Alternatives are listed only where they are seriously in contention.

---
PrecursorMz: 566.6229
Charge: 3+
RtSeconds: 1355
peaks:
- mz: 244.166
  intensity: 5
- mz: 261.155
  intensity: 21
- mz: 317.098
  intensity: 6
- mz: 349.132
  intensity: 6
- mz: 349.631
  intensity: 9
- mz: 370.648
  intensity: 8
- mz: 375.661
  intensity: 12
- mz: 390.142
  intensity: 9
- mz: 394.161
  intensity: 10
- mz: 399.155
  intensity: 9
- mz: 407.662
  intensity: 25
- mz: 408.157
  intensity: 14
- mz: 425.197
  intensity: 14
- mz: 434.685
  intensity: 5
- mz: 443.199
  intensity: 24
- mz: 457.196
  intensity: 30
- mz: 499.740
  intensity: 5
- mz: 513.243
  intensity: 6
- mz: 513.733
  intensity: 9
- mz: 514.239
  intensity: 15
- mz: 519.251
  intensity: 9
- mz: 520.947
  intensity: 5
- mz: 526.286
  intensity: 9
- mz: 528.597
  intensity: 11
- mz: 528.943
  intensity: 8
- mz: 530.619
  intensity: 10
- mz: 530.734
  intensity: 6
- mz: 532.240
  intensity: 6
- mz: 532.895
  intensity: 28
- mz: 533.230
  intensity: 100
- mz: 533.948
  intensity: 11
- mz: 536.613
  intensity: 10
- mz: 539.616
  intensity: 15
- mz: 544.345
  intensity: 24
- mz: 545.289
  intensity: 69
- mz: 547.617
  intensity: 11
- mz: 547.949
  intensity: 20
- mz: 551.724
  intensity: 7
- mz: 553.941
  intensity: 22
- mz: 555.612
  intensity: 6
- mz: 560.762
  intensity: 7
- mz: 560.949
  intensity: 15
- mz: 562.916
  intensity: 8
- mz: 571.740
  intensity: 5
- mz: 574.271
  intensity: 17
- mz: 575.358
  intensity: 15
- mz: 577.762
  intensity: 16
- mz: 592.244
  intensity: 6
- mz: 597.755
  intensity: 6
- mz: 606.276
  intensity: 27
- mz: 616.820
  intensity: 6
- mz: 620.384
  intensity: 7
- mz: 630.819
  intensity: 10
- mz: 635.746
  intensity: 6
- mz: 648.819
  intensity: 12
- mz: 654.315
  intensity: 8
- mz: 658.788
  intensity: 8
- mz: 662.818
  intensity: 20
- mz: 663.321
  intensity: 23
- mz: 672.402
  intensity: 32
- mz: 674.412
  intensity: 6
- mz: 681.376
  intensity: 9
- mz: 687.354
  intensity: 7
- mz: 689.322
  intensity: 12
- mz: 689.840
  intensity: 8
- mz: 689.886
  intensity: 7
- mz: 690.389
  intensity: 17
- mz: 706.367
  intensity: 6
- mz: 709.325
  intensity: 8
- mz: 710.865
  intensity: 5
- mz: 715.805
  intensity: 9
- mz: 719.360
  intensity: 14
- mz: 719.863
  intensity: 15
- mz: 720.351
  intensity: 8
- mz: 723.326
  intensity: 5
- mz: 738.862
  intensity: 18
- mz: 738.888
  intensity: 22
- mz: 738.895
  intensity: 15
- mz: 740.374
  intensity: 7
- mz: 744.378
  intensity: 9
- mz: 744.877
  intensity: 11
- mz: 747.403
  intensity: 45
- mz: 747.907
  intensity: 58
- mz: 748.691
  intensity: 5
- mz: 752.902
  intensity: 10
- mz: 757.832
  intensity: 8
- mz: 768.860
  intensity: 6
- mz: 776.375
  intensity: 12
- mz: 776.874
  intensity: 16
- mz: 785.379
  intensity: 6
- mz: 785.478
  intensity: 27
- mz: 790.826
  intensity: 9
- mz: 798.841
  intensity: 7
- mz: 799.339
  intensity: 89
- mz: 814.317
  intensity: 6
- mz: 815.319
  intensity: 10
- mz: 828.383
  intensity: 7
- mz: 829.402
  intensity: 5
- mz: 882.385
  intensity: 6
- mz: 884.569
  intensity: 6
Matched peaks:
261.155	y2 +NK
244.166	y4 2+ +LI
544.345	y5 +G
672.402	y6 +Q
785.478	y7 +L
884.569	y8 +V
575.358	y10 2+ +KH
689.886	y12 2+ +ND
747.403	y13 2+ +D
547.617	y14 3+ +M[+15.9949]
814.317	b7
407.662	b7 2+
457.196	b8 2+ +V
513.733	b9 2+ +L
577.762	b10 2+ +Q
606.276	b11 2+ +G
662.818	b12 2+ +L
719.360	b13 2+ +I
776.375	b14 2+ +N
681.376	y12-NH3 2+
738.895	y13-NH3 2+
399.155	b7-NH3 2+
597.755	b11-NH3 2+
654.315	b12-NH3 2+
545.289	precursor-CH4SO 3+
560.949	precursor-NH3 3+
547.949	y14 3+ M+1
663.321	b12 2+ M+1
719.863	b13 2+ M+1
747.907	y13 2+ M+1
776.874	b14 2+ M+1
Possible sequences:
* GM[+15.9949]DNDKHVLQGLINK - 99%
Modified residues: oxidation on M2
Chemical formula: C71H120N22O24S
Theoretical neutral mass: 1696.8567 Da
Share of listed intensity explained: 43%
Bonds covered: 12 of 14
Neutral mass: 1696.847 Da
Order taken from the database: N4-D5, K6-H7

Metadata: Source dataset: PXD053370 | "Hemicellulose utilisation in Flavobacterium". The biological source of the sample is Flavobacterium sp. F52. Sample details: strain: DSM2064 (UW101); material: whole cells; medium: minimal A medium with xyloglucan. Protease used: trypsin. Instrument | Orbitrap Fusion.